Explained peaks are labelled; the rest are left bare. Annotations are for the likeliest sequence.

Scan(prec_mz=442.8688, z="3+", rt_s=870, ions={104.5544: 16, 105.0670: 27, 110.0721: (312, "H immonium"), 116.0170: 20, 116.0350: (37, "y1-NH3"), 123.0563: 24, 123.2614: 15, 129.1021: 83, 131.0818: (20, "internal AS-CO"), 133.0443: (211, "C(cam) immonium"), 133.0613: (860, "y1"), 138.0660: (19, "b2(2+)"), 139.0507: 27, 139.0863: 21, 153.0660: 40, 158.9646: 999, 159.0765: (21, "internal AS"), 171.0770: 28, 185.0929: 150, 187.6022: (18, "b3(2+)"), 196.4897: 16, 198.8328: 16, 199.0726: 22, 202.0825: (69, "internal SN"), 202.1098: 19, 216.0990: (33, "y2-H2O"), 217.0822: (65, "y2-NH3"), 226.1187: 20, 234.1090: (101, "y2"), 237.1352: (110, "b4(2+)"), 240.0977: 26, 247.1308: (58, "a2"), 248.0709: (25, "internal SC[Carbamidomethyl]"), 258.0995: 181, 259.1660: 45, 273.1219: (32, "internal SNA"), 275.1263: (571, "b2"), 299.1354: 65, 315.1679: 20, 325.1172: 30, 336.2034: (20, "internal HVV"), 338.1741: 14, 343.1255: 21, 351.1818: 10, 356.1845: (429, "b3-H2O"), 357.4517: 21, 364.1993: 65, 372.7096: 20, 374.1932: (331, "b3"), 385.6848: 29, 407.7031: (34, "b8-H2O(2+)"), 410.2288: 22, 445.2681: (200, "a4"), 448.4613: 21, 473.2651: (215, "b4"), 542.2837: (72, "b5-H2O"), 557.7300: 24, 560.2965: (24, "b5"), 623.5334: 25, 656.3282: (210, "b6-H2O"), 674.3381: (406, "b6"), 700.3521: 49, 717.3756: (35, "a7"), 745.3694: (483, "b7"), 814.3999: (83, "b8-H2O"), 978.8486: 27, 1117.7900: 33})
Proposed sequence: HHVVSNASC[Carbamidomethyl]TTN
Probability correct: 99%
Alternative assignments: none
Modifications: carbamidomethylation on C9 | Calculated mass: 1325.5782 Da | Mass error: +4.8 ppm | Bonds covered: 8 of 11 | Specificity: one end was not made by the enzyme

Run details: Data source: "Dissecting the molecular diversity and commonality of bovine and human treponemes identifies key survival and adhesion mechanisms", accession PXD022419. Experimental condition: organism: Treponema sp. T19; material: cell pellet. Proteolysis was carried out with trypsin. Run on Q Exactive.